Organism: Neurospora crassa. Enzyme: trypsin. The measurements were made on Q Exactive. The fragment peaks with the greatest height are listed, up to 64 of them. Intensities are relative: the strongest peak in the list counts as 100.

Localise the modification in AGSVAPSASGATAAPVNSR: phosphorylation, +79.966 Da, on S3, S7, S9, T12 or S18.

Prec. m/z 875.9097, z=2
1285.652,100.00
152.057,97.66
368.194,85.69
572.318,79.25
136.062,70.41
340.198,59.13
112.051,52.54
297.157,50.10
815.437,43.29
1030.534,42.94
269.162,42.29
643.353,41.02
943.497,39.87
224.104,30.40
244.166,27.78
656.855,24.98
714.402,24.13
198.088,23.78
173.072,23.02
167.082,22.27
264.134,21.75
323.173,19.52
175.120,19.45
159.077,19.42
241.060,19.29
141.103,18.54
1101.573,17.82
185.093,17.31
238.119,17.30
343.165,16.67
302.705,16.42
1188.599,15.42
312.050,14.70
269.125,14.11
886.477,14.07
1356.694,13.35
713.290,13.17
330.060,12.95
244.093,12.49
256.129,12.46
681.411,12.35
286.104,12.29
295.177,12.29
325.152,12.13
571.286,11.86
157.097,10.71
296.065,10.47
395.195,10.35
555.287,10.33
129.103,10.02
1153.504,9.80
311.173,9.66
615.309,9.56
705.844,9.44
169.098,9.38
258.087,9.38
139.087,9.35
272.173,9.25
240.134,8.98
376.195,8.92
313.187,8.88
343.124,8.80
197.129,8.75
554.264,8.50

S3 is the modified position, so the peptide reads AGS(ph)VAPSASGATAAPVNSR. What is seen for y13 at 1188.599, y14 at 1285.652 and y15 at 1356.694 fits S3 and does not fit S7. S3 accounts for y11 at 1030.534, y12 at 1101.573 and y14 at 1285.652, which S9 cannot do. Looking at y8 at 815.437, y11 at 1030.534 and y14 at 1285.652, the match is with S3, not with T12.

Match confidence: high, 99%
Ions assigned:
- 175.120: y1
- 376.195: y3
- 572.318: y5
- 643.353: y6
- 815.437: y8
- 886.477: y9
- 943.497: y10
- 1030.534: y11
- 1101.573: y12
- 1188.599: y13
- 1285.652: y14
- 1356.694: y15
- 296.065: b3
- 555.287: y5-17
- 198.088: b3-98
- 297.157: b4-98
- 368.194: b5-98
- 141.103: internal AP-28
- 157.097: internal PS-28
- 159.077: internal SA
- 167.082: internal PS-18
- 169.098: internal AP
- 185.093: internal PS
- 197.129: internal PV
- 238.119: internal APS-18
- 240.134: internal AAP
- 256.129: internal APS
- 311.173: internal PVN
- 343.165: internal PSAS